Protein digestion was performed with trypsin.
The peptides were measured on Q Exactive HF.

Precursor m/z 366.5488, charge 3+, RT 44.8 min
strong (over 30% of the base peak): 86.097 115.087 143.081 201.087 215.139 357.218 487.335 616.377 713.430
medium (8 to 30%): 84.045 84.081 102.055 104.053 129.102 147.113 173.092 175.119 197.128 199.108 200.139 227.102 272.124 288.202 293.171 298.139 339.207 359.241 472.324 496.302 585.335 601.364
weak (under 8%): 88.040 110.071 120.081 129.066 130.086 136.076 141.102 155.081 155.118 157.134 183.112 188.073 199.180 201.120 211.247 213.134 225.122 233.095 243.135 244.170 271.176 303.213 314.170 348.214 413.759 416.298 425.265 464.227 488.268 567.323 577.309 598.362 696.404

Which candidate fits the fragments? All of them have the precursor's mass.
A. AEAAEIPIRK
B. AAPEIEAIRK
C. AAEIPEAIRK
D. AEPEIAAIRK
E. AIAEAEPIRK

C

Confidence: 99%
Peak labels: 147.113 is y1, 303.213 is y2, 416.298 is y3, 487.335 is y4, 244.170 is y4^2, 616.377 is y5, 713.430 is y6, 357.218 is y6^2, 413.759 is y7^2, 143.081 is b2, 272.124 is b3, 129.102 is y1-18, 130.086 is y1-17, 200.139 is y3-17^2, 598.362 is y5-18, 696.404 is y6-17, 348.214 is y6-18^2, 115.087 is a2, 173.092 is int AE-28, 199.108 is int PE-28, 201.087 is int AE, 215.139 is int EI-28, 225.122 is int EI-18, 227.102 is int PE, 243.135 is int EI, 298.139 is int PEA, 314.170 is int AEI, 567.323 is int PEAIR, 84.045 is imm(E-18), 84.081 is imm(K-17), 86.097 is imm(L/I), 102.055 is imm(E)